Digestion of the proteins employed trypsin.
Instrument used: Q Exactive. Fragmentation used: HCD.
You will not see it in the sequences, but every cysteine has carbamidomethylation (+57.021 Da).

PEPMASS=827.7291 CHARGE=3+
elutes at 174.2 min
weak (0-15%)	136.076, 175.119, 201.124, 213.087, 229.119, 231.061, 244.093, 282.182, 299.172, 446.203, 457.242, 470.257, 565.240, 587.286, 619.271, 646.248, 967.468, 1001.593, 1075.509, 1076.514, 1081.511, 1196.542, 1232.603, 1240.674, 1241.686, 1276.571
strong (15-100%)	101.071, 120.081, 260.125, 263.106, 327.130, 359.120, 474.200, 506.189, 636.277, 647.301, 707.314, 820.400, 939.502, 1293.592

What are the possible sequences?
DDQFLSAGQLLPDNFIAACTER
Assignment confidence: almost certain
Other contenders: none

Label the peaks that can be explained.
  101.071 Imm-Q
  120.081 Imm-F
  175.119 y1
  201.124 internal LS
  213.087 internal PD
  231.061 b2
  244.093 internal DQ
  299.172 internal GQL
  327.130 internal PDN
  359.120 b3
  474.200 internal PDNF
  506.189 b4
  565.240 y4
  587.286 internal PDNFI
  619.271 b5
  636.277 y5
  647.301 y11^2
  707.314 y6
  820.400 y7
  967.468 y8
  1075.509 b10
  1076.514 b10 M+1
  1081.511 y9
  1196.542 y10
  1276.571 y11-NH3
  1293.592 y11

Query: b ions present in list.
b2, b3, b4, b5 and b10.

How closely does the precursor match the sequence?
Theoretical m/z 827.7287; mass error +0.5 ppm.